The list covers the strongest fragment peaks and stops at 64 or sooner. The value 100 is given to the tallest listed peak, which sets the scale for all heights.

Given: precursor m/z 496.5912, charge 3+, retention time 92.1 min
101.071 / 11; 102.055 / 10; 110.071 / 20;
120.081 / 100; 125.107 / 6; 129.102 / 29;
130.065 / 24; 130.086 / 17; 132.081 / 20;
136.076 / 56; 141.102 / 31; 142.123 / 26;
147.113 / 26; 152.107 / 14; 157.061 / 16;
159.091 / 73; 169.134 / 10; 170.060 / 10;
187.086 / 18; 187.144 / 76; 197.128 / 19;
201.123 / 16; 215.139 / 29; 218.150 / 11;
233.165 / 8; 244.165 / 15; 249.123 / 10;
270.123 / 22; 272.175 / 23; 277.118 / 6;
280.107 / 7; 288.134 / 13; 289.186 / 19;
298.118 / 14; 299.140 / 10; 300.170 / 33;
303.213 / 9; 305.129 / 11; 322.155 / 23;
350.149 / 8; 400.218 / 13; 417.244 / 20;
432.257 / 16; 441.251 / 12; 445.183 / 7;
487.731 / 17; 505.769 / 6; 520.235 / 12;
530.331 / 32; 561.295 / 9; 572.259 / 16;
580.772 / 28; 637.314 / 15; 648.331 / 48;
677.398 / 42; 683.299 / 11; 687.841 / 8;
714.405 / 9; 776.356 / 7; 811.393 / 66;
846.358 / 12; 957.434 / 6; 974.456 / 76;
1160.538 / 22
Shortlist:
* LTLWYYSEERK - 99%
Mods: none; Elemental formula: C70H102N16O20; Calculated mass: 1486.7456 Da; Error: +4.1 ppm; From protein: Extended synaptotagmin-1 (ESYT1, Q9BSJ8); Protein positions: 977-987
Fragment assignments:
ion	m/z
immonium E	102.055
y1-H2O	129.102
y1-NH3	130.086
immonium Y	136.076
y1	147.113
immonium W	159.091
a2	187.144
b2-H2O	197.128
b2	215.139
internal LW-CO	272.175
internal LW	300.170
y2	303.213
internal WY-CO	322.155
internal WY	350.149
y3	432.257
y7²⁺	487.731
y4	561.295
y8-NH3²⁺	572.259
y8²⁺	580.772
y9²⁺	637.314
y5	648.331
y10²⁺	687.841
y6	811.393
y7-NH3	957.434
y7	974.456
y8	1160.538

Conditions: organism=Homo sapiens. Sample details: method: Q Exactive, LC-MS/MS. The proteins were cleaved with trypsin. Precursor fragmentation: HCD.